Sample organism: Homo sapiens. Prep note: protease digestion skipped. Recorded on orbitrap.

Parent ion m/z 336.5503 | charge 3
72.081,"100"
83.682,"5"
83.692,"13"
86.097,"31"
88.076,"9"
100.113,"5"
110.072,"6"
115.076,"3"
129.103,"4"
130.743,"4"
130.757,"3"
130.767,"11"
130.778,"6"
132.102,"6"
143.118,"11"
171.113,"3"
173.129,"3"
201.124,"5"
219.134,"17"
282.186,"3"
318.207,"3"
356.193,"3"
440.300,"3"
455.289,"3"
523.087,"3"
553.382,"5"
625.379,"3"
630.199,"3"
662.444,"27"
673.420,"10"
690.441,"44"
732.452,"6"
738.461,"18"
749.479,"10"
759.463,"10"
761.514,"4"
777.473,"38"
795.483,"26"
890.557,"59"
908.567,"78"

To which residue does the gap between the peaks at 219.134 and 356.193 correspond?
Peak-to-peak difference 137.059; matches histidine (H), residue mass 137.059.

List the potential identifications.
VGLLRLHSL
Probability: 98%

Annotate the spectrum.
- imm. V, 72.081
- imm. L/I, 86.097
- imm. H, 110.072
- a2, 129.103
- y1, 132.102
- int(GL-28), 143.118
- int(GL), 171.113
- y2-18, 201.124
- y2, 219.134
- y3, 356.193
- int(GLLR), 440.300
- y5, 625.379
- y6, 738.461
- y8-18, 890.557
- y8, 908.567